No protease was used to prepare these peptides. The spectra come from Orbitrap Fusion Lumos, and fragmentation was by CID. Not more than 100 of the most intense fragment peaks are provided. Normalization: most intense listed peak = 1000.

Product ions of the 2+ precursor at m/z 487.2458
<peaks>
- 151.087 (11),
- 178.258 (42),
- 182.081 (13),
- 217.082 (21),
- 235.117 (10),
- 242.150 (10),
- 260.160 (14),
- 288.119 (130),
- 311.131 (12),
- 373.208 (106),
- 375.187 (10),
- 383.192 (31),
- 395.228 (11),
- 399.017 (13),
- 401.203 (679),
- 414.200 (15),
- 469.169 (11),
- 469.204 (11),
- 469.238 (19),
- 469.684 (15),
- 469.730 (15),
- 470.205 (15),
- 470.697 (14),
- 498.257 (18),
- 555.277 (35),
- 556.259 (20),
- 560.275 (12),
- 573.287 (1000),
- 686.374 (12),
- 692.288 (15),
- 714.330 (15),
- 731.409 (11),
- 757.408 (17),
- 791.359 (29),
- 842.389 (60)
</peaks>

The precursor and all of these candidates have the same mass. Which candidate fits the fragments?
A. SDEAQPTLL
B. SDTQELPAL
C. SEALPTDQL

C = SEALPTDQL.

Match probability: 0.99
What each peak is:
217.082	b2
242.150	y2-18
260.160	y2
288.119	b3
373.208	a4
375.187	y3
383.192	b4-18
401.203	b4
498.257	b5
555.277	y5-18
556.259	y5-17
573.287	y5
686.374	y6
714.330	b7
757.408	y7
842.389	b8